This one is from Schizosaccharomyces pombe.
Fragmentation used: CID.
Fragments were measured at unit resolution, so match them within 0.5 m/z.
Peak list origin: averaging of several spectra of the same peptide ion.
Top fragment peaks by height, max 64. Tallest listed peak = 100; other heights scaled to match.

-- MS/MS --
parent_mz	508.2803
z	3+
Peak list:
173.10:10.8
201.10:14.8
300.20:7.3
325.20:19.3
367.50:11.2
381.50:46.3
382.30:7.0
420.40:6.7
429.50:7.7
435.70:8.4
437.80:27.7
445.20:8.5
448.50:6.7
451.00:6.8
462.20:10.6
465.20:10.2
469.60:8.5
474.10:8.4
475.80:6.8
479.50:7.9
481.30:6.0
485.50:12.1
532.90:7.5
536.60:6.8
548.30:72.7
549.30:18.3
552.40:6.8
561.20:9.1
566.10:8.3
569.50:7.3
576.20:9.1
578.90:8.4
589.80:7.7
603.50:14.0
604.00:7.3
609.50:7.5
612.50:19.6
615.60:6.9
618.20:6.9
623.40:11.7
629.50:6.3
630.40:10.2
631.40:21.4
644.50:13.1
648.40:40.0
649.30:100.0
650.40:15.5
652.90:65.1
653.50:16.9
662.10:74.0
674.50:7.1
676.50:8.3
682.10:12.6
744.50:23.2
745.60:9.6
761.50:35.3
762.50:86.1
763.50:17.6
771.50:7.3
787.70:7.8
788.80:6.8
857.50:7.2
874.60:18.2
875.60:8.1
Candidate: SLVANYIITGAWSK
Est. probability: 0.99
Alternatives: -
Modified residues: none
Chemical formula: C71H111N17O20
Intensity explained: 68%
Protein match: Putative phosphoserine aminotransferase (SPAC1F12.07, Q10349)
Position in protein: 103-116
Organism: Schizosaccharomyces pombe
Order not shown by the fragments: S1-L2, A4-Y6, G10-A11, W12-K14
Ions assigned:
| m/z | ion |
|---|---|
| 173.10 | a2 |
| 201.10 | b2 |
| 300.20 | b3 |
| 381.50 | b7^2+ |
| 420.40 | y3 |
| 437.80 | b8^2+ |
| 479.50 | b9-H2O^2+ |
| 548.30 | y5 |
| 549.30 | y5 isotope |
| 552.40 | b11^2+ |
| 603.50 | y11-H2O^2+ |
| 612.50 | y11^2+ |
| 630.40 | b6-H2O |
| 631.40 | b6-NH3 or y6-H2O |
| 648.40 | b6 |
| 649.30 | y6 |
| 650.40 | y6 isotope |
| 652.90 | y12-H2O^2+ |
| 662.10 | y12^2+ |
| 744.50 | y7-H2O or b7-NH3 |
| 761.50 | b7 |
| 762.50 | y7 |
| 763.50 | y7 isotope |
| 874.60 | b8 |